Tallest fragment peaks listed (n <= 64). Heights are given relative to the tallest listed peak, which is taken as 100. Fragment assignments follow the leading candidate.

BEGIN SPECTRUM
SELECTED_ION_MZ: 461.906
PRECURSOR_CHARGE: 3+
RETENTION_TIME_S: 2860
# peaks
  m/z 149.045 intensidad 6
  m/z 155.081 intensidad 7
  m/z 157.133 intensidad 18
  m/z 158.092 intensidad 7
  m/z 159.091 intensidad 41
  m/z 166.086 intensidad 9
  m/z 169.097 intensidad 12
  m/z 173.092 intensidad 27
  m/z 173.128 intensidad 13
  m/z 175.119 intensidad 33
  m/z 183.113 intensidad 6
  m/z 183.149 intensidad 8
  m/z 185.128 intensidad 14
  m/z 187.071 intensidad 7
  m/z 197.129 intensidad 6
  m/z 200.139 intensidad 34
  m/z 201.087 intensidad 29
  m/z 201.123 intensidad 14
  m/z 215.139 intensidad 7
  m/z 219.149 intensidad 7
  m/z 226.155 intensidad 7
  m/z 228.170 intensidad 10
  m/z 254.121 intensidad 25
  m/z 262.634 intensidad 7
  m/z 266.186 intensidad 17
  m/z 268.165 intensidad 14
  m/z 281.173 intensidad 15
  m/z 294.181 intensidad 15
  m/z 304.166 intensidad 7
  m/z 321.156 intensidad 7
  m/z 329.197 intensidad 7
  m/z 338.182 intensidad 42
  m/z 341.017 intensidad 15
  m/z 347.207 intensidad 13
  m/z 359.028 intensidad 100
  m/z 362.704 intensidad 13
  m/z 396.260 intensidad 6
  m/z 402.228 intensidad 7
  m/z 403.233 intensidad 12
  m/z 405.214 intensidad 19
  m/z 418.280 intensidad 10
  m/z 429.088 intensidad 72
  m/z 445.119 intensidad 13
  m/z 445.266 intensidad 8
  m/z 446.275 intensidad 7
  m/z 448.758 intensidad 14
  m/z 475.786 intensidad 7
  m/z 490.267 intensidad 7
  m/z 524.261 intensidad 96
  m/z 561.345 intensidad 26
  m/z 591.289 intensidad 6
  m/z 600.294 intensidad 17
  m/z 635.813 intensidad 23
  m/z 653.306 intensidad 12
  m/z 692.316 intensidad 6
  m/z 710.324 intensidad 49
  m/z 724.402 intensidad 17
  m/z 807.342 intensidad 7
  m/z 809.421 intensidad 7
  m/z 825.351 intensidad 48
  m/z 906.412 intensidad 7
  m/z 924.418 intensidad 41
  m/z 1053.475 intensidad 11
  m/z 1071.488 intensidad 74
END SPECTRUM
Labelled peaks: 175.119 y1 +R, 338.182 y2 +Y, 524.261 y3 +W, 262.634 y3++, 653.306 y4 +E, 710.324 y5 +G, 825.351 y6 +D, 924.418 y7 +V, 1071.488 y8 +F, 600.294 y9++ +K, 635.813 y10++ +A, 185.128 b2 +IA, 158.092 y1-NH3, 321.156 y2-NH3, 254.121 y3-NH3++, 692.316 y5-H2O, 807.342 y6-H2O, 906.412 y7-H2O, 1053.475 y8-H2O, 591.289 y9-H2O++, 157.133 a2, 187.071 GE internal, 200.139 AK internal, 347.207 AKF internal, 446.275 AKFV internal, 490.267 KFVD internal, 159.091 W immonium
Call: IAKFVDGEWYR
Assignment confidence: 99%
Modifications: none
Chemical formula: C66H94N16O17
Explained intensity: 53%
Cleavages seen: 10 of 10
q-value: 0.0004
Protein: Staphylococcal nuclease domain-containing protein 1 (SND1, Q7KZF4)
Order taken from the database: none

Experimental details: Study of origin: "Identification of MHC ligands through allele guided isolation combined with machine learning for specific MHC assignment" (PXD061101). Sample from Homo sapiens. Prep note: protease digestion skipped. The mass spectrometer used was Q Exactive, with HCD as the fragmentation method.